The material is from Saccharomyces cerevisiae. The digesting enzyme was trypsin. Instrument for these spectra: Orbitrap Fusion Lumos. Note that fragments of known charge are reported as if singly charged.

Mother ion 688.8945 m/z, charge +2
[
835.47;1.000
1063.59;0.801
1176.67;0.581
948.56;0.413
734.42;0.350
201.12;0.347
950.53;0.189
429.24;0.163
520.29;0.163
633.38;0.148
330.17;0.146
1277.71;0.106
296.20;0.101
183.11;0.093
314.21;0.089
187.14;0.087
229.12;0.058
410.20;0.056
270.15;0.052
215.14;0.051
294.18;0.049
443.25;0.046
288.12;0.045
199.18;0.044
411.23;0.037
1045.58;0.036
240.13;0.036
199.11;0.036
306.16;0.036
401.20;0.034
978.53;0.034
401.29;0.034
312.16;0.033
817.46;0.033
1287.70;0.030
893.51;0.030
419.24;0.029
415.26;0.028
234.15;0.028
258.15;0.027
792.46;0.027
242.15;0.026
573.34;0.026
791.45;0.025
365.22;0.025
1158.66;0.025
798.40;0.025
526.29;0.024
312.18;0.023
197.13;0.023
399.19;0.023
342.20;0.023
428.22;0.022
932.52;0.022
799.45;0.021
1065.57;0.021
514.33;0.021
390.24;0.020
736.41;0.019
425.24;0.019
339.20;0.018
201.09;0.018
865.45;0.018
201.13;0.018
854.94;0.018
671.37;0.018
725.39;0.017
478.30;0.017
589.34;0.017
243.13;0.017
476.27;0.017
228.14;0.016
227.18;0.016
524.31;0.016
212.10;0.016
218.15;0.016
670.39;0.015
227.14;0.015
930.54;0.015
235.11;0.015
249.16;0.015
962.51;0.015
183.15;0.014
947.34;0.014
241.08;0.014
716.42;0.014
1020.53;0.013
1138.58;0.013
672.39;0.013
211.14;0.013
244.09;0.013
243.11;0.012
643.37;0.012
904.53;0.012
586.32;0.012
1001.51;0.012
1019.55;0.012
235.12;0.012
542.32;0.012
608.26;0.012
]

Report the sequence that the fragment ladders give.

The precursor sits at m/z 688.8945 with charge 2+, so the neutral mass is 1375.774 Da.

y series | from C-terminus | start H2O + H+ (19.018):
y2 306.16: +287.14 = a gap, perhaps M + R, or T + W
y3 419.24: +113.08 = L/I
y4 520.29: +101.05 = T
y5 633.38: +113.09 = L/I
y6 734.42: +101.04 = T
y7 835.47: +101.05 = T
y8 948.56: +113.09 = L/I
y9 1063.59: +115.03 = D
y10 1176.67: +113.08 = L/I
y11 1277.71: +101.04 = T
Remainder from the last y ion to MH+: 99.07 = V

With a proton (1.007) as the starting point, the b ladder from the N-terminus reads:
b2 201.12: +200.11 = a gap, perhaps L/I + S, or T + V
b3 314.21: +113.09 = L/I
b4 429.24: +115.03 = D
b5 542.32: +113.08 = L/I
b6 643.37: +101.05 = T

From these steps alone: VTLDLTTLTL<287.14>. I and L are not distinguished.

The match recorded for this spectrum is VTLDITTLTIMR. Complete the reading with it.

287.14 Da is MR, whose residues add up to 287.142.
The peptide's calculated mass is 1375.774 Da.

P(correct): 99%
Interpreted peaks: 835.47 y_7; 1063.59 y_9; 1176.67 y_10; 948.56 y_8; 734.42 y_6; 201.12 b_2; 429.24 b_4; 520.29 y_4; 633.38 y_5; 330.17 internal TLD; 1277.71 y_11; 296.20 b_3-H2O; 183.11 b_2-H2O; 314.21 b_3; 187.14 internal TL-CO; 229.12 internal LD; 215.14 internal TL; 443.25 internal TLDI; 411.23 b_4-H2O; 1045.58 y_9-H2O; 306.16 y_2; 312.16 internal TLD-H2O; 817.46 y_7-H2O; 419.24 y_3; 1158.66 y_10-H2O; 197.13 internal TL-H2O; 342.20 internal LDI; 514.33 a_5; 524.31 b_5-H2O; 930.54 y_8-H2O; 716.42 y_6-H2O; 643.37 b_6; 542.32 b_5